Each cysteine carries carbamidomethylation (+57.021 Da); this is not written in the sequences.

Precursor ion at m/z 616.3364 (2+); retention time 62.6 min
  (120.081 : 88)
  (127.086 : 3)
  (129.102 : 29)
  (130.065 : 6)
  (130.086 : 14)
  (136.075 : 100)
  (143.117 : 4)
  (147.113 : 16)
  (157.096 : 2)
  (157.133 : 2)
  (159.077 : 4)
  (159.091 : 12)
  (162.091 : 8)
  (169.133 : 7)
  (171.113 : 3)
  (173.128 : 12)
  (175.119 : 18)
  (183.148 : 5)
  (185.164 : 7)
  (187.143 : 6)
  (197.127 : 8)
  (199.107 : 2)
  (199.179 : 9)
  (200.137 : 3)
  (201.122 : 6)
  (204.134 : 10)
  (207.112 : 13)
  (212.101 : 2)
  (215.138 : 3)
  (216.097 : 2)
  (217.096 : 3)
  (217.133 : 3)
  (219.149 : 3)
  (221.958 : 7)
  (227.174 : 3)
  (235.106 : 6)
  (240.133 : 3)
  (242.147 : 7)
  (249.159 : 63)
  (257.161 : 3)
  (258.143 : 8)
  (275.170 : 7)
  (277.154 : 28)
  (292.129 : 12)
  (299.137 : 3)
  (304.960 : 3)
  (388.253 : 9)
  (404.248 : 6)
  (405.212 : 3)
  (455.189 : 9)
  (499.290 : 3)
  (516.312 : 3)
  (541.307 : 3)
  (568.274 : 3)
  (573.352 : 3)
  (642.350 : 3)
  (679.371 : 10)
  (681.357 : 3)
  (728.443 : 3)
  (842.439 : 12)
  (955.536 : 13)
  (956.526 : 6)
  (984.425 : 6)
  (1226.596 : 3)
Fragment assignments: y_1 +K 147.113; y_2 +Q 275.170; y_3 +L 388.253; y_4 +Q 516.312; y_5 +Y 679.371; y_6 +Y 842.439; b_2 +YL 277.154; y_1-H2O 129.102; y_1-NH3 130.086; y_2-H2O 257.161; y_2-NH3 258.143; y_4-NH3 499.290; a_2 249.159; int LL-CO 199.179; int LL 227.174; int QL 242.147; int YQ 292.129; int YQL 405.212; int YYQ 455.189; int LYYQ 568.274; immonium Y 136.075
Top candidate: YLLYYQLQK, 0.99
Modified residues: none; Monoisotopic mass: 1230.6649 Da; Precursor mass error: -5.4 ppm; Bond coverage: 7 of 8; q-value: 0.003; Source protein: Cleavage and polyadenylation specificity factor subunit 3 (Cpsf3, Q9QXK7); Location: 524-532; Termini: one end was not made by the enzyme; Order not fixed by the main ion series: Y1-L2

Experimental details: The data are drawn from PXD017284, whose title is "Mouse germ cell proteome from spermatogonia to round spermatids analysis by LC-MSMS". Sample species: Mus musculus. Sample details: material: male germ cells; fraction: fraction 5. Peptides were produced with trypsin as the protease. Spectra from Q Exactive HF, fragmentation method HCD.